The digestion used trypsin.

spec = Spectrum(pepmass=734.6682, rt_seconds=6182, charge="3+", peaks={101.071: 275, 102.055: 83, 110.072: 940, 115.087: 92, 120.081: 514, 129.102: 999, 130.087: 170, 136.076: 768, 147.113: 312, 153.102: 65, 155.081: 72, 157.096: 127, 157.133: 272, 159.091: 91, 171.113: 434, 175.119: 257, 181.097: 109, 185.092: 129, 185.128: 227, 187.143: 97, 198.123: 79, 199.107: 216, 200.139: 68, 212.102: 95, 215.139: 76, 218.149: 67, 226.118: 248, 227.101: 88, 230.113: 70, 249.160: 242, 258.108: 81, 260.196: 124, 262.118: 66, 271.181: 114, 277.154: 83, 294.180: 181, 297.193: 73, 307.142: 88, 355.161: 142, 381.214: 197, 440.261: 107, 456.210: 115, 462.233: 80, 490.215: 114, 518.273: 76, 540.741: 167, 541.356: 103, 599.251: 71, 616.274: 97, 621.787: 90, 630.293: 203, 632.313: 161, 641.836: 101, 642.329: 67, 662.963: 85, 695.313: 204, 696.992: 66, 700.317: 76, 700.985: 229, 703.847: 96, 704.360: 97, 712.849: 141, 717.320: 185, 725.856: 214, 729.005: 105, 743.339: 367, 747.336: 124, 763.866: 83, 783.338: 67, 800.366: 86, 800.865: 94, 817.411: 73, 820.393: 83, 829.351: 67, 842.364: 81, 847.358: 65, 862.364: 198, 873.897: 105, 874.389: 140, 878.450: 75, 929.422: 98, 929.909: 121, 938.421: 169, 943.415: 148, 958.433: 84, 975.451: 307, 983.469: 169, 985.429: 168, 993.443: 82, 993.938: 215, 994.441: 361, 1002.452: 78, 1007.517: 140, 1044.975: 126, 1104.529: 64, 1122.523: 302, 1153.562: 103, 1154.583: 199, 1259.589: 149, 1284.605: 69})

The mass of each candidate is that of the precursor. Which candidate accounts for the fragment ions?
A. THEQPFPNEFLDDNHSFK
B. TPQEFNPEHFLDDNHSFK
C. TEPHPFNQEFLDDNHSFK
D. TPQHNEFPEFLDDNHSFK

TPQEFNPEHFLDDNHSFK (B). b and y ions with a match: 10 for A, 21 for B, 10 for C and 13 for D.

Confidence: 0.99
Peaks accounted for: 147.113 = y1 +K, 294.180 = y2 +F, 381.214 = y3 +S, 518.273 = y4 +H, 632.313 = y5 +N, 747.336 = y6 +D, 862.364 = y7 +D, 975.451 = y8 +L, 1122.523 = y9 +F, 1259.589 = y10 +H, 630.293 = y10++, 743.339 = y12++ +PE, 800.366 = y13++ +N, 873.897 = y14++ +F, 938.421 = y15++ +E, 1002.452 = y16++ +Q, 700.985 = y17+++ +P, 199.107 = b2 +TP, 456.210 = b4 +QE, 717.320 = b6 +FN, 943.415 = b8 +PE, 540.741 = b9++ +H, 129.102 = y1-H2O, 130.087 = y1-NH3, 277.154 = y2-NH3, 958.433 = y8-NH3, 621.787 = y10-NH3++, 929.422 = y15-H2O++, 929.909 = y15-NH3++, 993.443 = y16-H2O++, 993.938 = y16-NH3++, 181.097 = b2-H2O, 171.113 = a2, 198.123 = int PQ-CO, 212.102 = int NP, 226.118 = int PQ, 227.101 = int PE, 230.113 = int QE-CO, 258.108 = int QE, 262.118 = int FN, 355.161 = int PQE, 616.274 = int PQEFN, 101.071 = imm(Q), 102.055 = imm(E), 110.072 = imm(H), 120.081 = imm(F), 800.865 = y13++ iso1, 994.441 = y16-NH3++ iso1